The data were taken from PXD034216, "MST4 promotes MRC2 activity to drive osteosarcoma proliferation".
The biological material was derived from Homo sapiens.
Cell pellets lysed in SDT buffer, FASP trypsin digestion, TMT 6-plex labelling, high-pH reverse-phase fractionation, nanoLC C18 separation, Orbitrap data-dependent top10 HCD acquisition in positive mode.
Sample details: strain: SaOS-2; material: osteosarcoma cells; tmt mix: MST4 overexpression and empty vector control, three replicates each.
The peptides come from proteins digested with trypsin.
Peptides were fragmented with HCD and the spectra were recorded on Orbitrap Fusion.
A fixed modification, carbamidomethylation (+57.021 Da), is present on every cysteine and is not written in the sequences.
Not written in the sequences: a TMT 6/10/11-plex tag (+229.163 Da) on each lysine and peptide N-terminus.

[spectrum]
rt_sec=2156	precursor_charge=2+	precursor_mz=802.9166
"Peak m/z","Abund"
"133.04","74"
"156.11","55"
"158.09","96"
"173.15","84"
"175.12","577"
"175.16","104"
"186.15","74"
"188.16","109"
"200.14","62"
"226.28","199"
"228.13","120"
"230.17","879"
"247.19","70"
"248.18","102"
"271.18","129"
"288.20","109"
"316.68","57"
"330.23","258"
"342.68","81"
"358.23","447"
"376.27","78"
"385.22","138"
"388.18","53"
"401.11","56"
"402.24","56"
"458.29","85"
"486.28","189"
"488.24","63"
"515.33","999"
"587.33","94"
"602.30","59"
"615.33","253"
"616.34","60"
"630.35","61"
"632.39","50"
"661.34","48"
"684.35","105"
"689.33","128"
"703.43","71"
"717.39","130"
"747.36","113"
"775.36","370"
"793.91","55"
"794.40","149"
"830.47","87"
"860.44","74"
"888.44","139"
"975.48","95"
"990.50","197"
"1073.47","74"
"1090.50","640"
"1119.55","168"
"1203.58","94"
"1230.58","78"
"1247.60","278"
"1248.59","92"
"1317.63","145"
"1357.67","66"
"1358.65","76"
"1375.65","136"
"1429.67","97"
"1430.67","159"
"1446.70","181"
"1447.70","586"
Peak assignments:
175.12 y1
288.20 y2
402.24 y3
515.33 y4
630.35 y5
717.39 y6
830.47 y7
990.50 y8
1119.55 y9
1247.60 y10
358.23 b1
486.28 b2
615.33 b3
775.36 b4
888.44 b5
975.48 b6
1090.50 b7
1203.58 b8
1317.63 b9
158.09 y1-NH3
271.18 y2-NH3
385.22 y3-NH3
1230.58 y10-NH3
1073.47 b7-NH3
330.23 a1
458.29 a2
587.33 a3
747.36 a4
860.44 a5
793.91 prec-H2O++
794.40 prec-NH3++
200.14 internal LN-CO
228.13 internal LN
133.04 imm C(cam)
230.17 intact tag
Proposed sequence: QQECISDLNLR [99%]
Theoretical neutral mass: 1603.8191 Da | Error: -0.3 ppm | Matched intensity: 71% | Cleavages seen: 10 of 10 | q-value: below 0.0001 | Protein: Probable E3 ubiquitin-protein ligase TRIML2 (TRIML2, Q8N7C3) | Organism: Homo sapiens | Order taken from the database: none